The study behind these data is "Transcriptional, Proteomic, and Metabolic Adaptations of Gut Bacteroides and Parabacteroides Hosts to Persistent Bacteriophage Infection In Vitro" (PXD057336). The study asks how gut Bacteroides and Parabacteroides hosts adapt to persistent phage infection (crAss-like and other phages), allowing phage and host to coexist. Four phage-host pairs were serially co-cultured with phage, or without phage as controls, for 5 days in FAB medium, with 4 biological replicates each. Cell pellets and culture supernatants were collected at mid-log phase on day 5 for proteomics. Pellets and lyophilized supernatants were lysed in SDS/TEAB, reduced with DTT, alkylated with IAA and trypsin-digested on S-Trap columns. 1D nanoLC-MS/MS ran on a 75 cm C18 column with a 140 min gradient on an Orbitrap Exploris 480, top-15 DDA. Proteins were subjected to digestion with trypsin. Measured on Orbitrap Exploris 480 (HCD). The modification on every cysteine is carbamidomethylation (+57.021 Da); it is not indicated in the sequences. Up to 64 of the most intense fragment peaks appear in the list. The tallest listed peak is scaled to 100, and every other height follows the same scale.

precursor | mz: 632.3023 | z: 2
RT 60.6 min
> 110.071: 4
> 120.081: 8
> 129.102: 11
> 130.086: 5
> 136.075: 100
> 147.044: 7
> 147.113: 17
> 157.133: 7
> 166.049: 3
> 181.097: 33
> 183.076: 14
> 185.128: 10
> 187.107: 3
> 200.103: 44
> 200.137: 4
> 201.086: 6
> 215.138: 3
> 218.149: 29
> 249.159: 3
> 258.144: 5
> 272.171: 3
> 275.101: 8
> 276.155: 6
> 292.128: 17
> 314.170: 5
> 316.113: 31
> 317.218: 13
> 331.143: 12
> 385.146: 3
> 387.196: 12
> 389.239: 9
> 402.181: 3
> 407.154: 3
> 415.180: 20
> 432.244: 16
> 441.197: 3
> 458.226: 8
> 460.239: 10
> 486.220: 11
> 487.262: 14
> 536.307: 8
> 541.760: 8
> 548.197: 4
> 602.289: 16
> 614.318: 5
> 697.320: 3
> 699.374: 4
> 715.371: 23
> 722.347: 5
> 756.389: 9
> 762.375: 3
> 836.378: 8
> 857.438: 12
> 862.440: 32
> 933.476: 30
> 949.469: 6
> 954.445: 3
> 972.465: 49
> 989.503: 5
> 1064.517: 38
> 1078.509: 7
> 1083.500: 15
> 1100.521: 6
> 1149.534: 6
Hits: {"YQDTGYFLEK": 0.90}
Modifications: none | Molecular formula: C59H82N12O19 | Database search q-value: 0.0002 | Precursor neutral mass: 1262.590 Da
Explained peaks: F immonium at 120.081; y1-H2O at 129.102; y1-NH3 at 130.086; Y immonium at 136.075; y1 at 147.113; y2-H2O at 258.144; b2-NH3 at 275.101; y2 at 276.155; b2 at 292.128; y3 at 389.239; b3 at 407.154; y4 at 536.307; y9-H2O^2+ at 541.760; b5-NH3 at 548.197; y5 at 699.374; y6 at 756.389; y7 at 857.438; y8-H2O at 954.445; y8 at 972.465; y9-NH3 at 1083.500; y9 at 1100.521
Probable co-eluting peptide: AQMAFIDTNPR, 2+, precursor 632.31. Ions: b2 at 200.103; y2 at 272.171; b3 at 331.143; b4 at 402.181; y4 at 487.262; y5 at 602.289; y6 at 715.371; y7 at 862.440; y8 at 933.476; y9 at 1064.517